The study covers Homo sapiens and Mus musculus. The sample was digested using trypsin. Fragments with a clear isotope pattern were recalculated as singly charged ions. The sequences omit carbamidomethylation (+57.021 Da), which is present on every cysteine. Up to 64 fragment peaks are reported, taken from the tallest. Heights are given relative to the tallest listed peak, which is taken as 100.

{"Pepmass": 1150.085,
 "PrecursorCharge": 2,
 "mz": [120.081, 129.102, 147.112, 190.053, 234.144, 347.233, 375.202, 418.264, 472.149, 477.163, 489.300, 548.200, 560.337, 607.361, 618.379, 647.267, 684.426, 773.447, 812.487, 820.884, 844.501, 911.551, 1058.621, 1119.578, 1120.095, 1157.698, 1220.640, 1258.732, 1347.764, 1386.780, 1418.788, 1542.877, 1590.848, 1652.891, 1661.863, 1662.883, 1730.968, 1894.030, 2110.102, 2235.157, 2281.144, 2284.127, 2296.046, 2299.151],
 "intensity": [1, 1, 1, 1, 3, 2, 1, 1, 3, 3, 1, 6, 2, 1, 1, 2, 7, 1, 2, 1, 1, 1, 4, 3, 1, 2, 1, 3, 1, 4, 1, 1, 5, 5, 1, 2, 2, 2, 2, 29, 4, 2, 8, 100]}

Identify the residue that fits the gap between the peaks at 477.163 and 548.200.
That is a gap of 71.037, so it matches alanine (A) (residue mass 71.037).

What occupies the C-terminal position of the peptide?
K (lysine).

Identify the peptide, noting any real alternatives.
#1 [Acetyl]-M[Oxidation]TDAAVSFAKDFLAGGVAAAISK (0.99)

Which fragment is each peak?
147.112 -> y1 +K; 234.144 -> y2 +S; 418.264 -> y4 +AI; 489.300 -> y5 +A; 560.337 -> y6 +A; 773.447 -> y9 +GGV; 1347.764 -> y14; 1418.788 -> y15 +A; 1652.891 -> y17 +SF; 1894.030 -> y20 +AAV; 2110.102 -> y22 +TD; 190.053 -> b1 +[Acetyl]-M[Oxidation]; 477.163 -> b4 +TDA; 548.200 -> b5 +A; 647.267 -> b6 +V; 820.884 -> b16^2; 129.102 -> y1-H2O; 2299.151 -> parent; 120.081 -> immonium F

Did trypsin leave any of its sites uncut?
Missed cleavages: 1; C-terminal to K10.

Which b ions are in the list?
b1, b4, b5, b6 and b16.

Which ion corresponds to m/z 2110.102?
m/z 2110.102, ion y22, the last 22 residues (TDAAVSFAKDFLAGGVAAAISK), charge 1+.